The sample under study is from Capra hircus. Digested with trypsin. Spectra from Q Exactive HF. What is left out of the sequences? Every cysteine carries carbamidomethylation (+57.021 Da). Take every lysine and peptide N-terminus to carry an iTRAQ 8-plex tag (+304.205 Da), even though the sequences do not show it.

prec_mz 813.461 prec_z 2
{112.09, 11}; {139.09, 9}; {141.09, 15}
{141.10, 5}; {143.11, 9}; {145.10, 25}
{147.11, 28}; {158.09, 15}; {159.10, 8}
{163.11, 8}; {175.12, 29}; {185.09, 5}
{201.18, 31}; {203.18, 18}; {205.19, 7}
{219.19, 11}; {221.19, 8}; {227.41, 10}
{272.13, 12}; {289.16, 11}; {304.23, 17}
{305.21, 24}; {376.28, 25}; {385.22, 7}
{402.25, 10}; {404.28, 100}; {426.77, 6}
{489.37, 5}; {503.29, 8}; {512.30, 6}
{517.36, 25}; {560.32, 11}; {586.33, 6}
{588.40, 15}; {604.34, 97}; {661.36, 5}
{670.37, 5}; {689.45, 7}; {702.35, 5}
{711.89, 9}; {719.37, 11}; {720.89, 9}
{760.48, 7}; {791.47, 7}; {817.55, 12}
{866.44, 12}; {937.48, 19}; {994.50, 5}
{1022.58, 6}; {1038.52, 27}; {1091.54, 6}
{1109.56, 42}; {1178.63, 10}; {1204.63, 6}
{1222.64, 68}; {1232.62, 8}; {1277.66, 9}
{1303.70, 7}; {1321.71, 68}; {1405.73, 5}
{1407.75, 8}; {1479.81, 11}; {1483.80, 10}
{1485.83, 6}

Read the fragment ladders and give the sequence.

The precursor's neutral mass is 1624.907 Da, given m/z 813.461 and charge 2+.

Starting from water plus a proton (19.018), the y series reads from the C-terminus:
y1 175.12: +156.10 = R
y(n) 289.16: +114.04 = tentatively N, or G + G
y(n) 402.25: +113.09 = L/I
y(n) 503.29: +101.04 = T
y(n) 604.34: +101.05 = T
y(n) 719.37: +115.03 = D
y(n) 866.44: +147.07 = F
y(n) 937.48: +71.04 = A
y(n) 1038.52: +101.04 = T
y(n) 1109.56: +71.04 = A
y(n) 1222.64: +113.08 = L/I
Between the last y ion and the whole peptide (MH+): 403.27 = V with the terminal +304.21

b series, reading in from the N-terminus, initial value a proton (1.007):
b1 404.28: +403.27 = V with the terminal +304.21
b2 517.36: +113.08 = L/I
b3 588.40: +71.04 = A
b4 689.45: +101.05 = T
b5 760.48: +71.03 = A
b7 1022.58: +262.10 = a mass that would fit D + F, or M + M

These steps get as far as VLATAFDTTL[114.04 Da]R, leaving the gaps open. Each L may be isoleucine.

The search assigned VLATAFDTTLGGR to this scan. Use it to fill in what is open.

114.04: GG, 114.043 by calculation
The whole peptide comes to 1624.909 Da, against 1624.907 measured.

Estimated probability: 99%
Peak annotations: 112.09 (R-NH3 immonium), 158.09 (y1-NH3), 175.12 (y1), 272.13 (y3-NH3), 289.16 (y3), 376.28 (a1), 385.22 (y4-NH3), 402.25 (y4), 404.28 (b1), 489.37 (a2), 503.29 (y5), 517.36 (b2), 586.33 (y6-H2O), 588.40 (b3), 604.34 (y6), 689.45 (b4), 702.35 (y7-NH3), 719.37 (y7), 760.48 (b5), 866.44 (y8), 937.48 (y9), 1022.58 (b7), 1038.52 (y10), 1091.54 (y11-H2O), 1109.56 (y11), 1204.63 (y12-H2O), 1222.64 (y12)